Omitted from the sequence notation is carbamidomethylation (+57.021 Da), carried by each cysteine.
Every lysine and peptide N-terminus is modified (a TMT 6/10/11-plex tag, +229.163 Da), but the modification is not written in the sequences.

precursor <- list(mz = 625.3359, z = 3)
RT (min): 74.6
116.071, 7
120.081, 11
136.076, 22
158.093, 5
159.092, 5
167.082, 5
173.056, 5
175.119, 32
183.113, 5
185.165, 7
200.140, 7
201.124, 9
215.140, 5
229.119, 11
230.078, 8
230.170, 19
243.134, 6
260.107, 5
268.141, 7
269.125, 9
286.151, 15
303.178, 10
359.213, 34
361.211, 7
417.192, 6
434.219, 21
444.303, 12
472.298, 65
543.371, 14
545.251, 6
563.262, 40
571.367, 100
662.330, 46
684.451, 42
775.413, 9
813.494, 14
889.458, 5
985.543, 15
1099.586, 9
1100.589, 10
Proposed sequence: ELVLEGDNLVEMQR
Chance of being right: 0.99
Modifications: only the fixed ones
Calculated mass: 1872.9818 Da
Error: +2.2 ppm
Explained intensity: 86%
Cleavages seen: 12 of 13
From protein: Acetyl-CoA carboxylase, isoform A (Acc, A1Z784)
Position in protein: 1768-1781
Protein's organism: Drosophila melanogaster
Stretches of unproven order: G6-D7
Fragment assignments: y1 175.119, y2 303.178, y3 434.219, y4 563.262, y5 662.330, y6 775.413, y7 889.458, b1 359.213, b2 472.298, b3 571.367, b4 684.451, b5 813.494, b7 985.543, b8 1099.586, y1-17 158.093, y2-17 286.151, y3-17 417.192, y4-18 545.251, a2 444.303, a3 543.371, int(GD) 173.056, int(VE-28) 201.124, int(LE-28) 215.140, int(VE) 229.119, int(DN) 230.078, int(LE) 243.134, int(MQ) 260.107, tag ion 230.170, b8 13C 1100.589

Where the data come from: Source species: Drosophila melanogaster. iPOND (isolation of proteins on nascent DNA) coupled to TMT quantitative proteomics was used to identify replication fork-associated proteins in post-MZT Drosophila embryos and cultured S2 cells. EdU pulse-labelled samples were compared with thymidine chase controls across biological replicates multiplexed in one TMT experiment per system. EdU pulse (about 10 min) or thymidine chase (30 min), formaldehyde fixation, click biotinylation, streptavidin capture; trypsin digestion, TMT10plex labelling, MudPIT LC-MS/MS on Exploris 480 (embryos) or Q Exactive HF (S2 cells), Proteome Discoverer search results. Experimental condition: extract: iPOND streptavidin pull-down of EdU-labelled nascent chromatin; multiplexed conditions: EdU pulse and thymidine chase replicates. The digesting enzyme was trypsin. Note that fragmentation was by HCD.